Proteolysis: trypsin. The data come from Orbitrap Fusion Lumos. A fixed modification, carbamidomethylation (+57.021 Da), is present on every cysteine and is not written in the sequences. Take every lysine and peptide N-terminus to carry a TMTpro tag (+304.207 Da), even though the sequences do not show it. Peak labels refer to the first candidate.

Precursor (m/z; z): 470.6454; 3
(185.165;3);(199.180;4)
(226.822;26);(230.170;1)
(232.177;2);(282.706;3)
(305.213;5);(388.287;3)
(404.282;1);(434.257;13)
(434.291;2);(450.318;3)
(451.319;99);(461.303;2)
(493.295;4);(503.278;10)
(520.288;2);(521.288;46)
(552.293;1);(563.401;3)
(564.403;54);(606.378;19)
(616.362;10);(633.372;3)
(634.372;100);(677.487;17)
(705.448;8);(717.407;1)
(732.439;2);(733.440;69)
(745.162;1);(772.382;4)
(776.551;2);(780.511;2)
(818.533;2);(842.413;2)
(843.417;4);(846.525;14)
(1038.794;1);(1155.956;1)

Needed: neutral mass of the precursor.
Evaluating 3 × (m/z − 1.00728) gives 1408.914 Da.

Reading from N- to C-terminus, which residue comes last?
That is lysine (K).

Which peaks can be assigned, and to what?
451.319  y1 +K
564.403  y2 +L
282.706  y2++
677.487  y3 +L
776.551  y4 +V
434.257  b1 +E
521.288  b2 +S
634.372  b3 +L
733.440  b4 +V
846.525  b5 +L
434.291  y1-NH3
503.278  b2-H2O
616.362  b3-H2O
493.295  a2
606.378  a3
705.448  a4
818.533  a5
305.213  cleaved tag

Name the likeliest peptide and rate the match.
ESLVLLK, probability 0.98